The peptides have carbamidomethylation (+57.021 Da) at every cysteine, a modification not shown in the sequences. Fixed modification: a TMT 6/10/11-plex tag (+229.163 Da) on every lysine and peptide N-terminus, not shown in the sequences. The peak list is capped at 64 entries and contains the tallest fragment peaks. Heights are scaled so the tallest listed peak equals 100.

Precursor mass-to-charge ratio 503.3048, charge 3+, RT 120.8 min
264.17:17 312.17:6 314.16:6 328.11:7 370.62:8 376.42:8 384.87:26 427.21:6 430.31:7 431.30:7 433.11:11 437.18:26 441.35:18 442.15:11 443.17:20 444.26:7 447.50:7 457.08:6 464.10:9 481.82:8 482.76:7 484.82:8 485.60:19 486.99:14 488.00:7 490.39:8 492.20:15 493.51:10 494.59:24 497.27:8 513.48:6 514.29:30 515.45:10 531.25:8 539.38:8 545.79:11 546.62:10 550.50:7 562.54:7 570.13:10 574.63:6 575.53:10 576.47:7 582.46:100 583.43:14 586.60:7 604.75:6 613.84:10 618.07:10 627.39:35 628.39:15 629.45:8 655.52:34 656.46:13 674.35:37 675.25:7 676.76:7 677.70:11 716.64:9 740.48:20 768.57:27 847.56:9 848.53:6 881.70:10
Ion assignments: y2 at 312.17, y3 at 443.17, y4 at 514.29, y5 at 627.39, y5^2+ at 314.16, y6 at 740.48, y7^2+ at 427.21, b2 at 430.31, b4 at 655.52, b5 at 768.57, b5^2+ at 384.87, b6 at 881.70, b6^2+ at 441.35, y3 isotope at 444.26, y4 isotope at 515.45, y5 isotope at 628.39, b4 isotope at 656.46
Candidate: ISPQLLLAMHR (confidence 99%)
Mods: only the fixed ones | Chemical formula: C65[13C]4H119N18[15N]O16S | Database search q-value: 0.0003 | From protein: Metal transporter CNNM2 (CNNM2, Q9H8M5) | Protein positions: 620-630 | Observed mass: 1506.893 Da

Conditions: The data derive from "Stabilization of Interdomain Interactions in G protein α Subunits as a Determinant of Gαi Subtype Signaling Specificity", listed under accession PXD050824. The biological source of the sample is Homo sapiens. Protease: trypsin. For these measurements the instrument was Orbitrap Fusion and fragmentation was done by CID. Fragment masses are of low resolution, good to about 0.5 m/z.